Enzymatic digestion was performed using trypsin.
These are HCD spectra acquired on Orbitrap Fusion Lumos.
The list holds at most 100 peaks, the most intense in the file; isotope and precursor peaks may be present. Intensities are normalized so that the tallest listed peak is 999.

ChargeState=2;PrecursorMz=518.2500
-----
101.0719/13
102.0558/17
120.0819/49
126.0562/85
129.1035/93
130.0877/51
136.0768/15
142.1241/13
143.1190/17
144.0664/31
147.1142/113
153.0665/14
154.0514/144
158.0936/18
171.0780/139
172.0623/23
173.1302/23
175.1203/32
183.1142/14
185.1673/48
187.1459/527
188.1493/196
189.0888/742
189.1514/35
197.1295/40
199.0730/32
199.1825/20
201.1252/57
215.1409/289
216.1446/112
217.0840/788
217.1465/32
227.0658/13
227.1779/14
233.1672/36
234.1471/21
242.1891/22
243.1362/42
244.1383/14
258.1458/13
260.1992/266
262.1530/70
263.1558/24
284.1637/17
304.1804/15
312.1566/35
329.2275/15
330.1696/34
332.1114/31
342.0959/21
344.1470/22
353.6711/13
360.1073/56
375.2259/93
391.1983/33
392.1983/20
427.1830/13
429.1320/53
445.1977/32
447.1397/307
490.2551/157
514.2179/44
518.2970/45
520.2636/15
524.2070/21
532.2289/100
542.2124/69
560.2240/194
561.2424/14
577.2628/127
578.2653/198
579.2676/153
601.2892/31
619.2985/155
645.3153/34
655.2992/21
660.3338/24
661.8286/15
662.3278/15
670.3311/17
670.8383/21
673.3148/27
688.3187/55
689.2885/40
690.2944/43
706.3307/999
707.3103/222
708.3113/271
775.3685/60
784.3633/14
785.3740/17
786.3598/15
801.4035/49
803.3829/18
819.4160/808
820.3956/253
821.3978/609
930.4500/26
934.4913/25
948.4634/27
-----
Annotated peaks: y1 (147.11), y2 (260.20), y3 (375.23), y4 (490.26), y5 (619.30), y6 (706.33), y6(2+) (353.67), y7 (819.42), y8 (948.46), b2 (217.08), b3 (330.17), y1-H2O (129.10), y1-NH3 (130.09), y2-H2O (242.19), y5-H2O (601.29), y6-H2O (688.32), y7-H2O (801.40), y8-H2O (930.45), b2-H2O (199.07), b3-H2O (312.16), a2 (189.09), internal IS-CO (173.13), internal IS-H2O (183.11), internal IS (201.13), internal EI-CO (215.14), internal EI (243.14), internal SED (332.11), internal EDD-H2O (342.10), internal DDI (344.15), internal EDD (360.11), internal ISED (445.20), internal SEDD (447.14), imm E (102.06), internal EI-CO isotope (216.14), internal EI-CO 2nd isotope (217.15), internal EI isotope (244.14)
Peptide call: SEISEDDIK
Confidence: near certain, 99%
Next best: none
Modifications: none; Theoretical neutral mass: 1034.4768 Da; Mass error: +8.4 ppm; Intensity explained: 55%; Bond coverage: 8 of 8; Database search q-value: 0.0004; Order not fixed by the main ion series: none